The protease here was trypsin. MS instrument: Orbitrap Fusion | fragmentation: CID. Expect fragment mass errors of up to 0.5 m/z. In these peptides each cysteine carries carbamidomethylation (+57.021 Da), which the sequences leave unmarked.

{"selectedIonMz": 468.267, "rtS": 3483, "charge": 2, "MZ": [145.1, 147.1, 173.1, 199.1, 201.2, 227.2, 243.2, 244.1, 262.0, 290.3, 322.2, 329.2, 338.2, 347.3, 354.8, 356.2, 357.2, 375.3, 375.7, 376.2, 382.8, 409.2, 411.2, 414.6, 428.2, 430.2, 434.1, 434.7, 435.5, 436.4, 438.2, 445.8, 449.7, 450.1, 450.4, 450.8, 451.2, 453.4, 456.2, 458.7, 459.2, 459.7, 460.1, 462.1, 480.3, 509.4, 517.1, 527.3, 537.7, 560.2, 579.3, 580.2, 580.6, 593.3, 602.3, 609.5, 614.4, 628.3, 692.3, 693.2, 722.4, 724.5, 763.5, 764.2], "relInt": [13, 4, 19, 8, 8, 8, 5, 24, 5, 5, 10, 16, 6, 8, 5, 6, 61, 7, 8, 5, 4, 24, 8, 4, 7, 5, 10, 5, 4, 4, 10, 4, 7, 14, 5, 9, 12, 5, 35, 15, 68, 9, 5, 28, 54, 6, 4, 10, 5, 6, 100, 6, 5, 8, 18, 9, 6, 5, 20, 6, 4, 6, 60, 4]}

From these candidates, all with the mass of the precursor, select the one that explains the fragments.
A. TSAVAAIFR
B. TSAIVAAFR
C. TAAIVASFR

Best fit: C
Matching b and y ions: 4 for A, 2 for B and 13 for C.

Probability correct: 0.99
Marked peaks: 145.1 a2, 173.1 b2, 244.1 b3, 322.2 y2, 329.2 a4, 357.2 b4, 409.2 y3, 456.2 b5, 459.2 prec-H2O^2, 480.3 y4, 509.4 b6-H2O, 527.3 b6, 579.3 y5, 580.2 y5+i, 614.4 b7, 692.3 y6, 693.2 y6+i, 763.5 y7